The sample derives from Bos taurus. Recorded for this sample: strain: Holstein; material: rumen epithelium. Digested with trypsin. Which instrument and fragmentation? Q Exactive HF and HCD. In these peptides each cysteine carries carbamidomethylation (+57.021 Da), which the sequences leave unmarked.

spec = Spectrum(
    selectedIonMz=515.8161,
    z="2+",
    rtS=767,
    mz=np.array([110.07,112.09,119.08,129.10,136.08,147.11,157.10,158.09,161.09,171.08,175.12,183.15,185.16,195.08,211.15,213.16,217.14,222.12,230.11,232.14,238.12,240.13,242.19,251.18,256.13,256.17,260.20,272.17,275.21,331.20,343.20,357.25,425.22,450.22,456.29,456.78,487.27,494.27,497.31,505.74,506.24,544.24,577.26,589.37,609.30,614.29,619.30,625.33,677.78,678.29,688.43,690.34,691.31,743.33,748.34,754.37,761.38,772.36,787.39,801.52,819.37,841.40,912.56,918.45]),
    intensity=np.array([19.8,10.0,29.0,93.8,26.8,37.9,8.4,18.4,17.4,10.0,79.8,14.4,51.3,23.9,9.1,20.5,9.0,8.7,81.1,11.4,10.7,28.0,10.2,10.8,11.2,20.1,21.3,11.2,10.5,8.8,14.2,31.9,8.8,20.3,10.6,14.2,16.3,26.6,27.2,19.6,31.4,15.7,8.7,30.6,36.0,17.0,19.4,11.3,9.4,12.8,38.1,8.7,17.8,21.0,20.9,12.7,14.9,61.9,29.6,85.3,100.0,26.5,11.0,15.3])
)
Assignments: 129.10 = y1-H2O, 147.11 = y1, 230.11 = b2, 275.21 = y2, 343.20 = b3, 456.29 = y8-H2O++, 456.78 = y8-NH3++, 589.37 = y5, 625.33 = b6-H2O, 688.43 = y6, 801.52 = y7, 912.56 = y8-NH3
ID: TQLVSNLKK
Match probability: 0.99
Close rivals: -
Modifications: none
Error: -0.6 ppm
Matched intensity: 28%
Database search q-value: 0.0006
From protein: Aspartate aminotransferase, mitochondrial (GOT2, P12344)
Location: 356-364
Organism: Bos taurus
Precursor neutral mass: 1029.618 Da
Probable co-eluting peptide: IVAECNAVR, 2+, precursor 516.27. Ions: 175.12 = y1, 213.16 = b2, 619.30 = y5, 748.34 = y6, 819.37 = y7, 918.45 = y8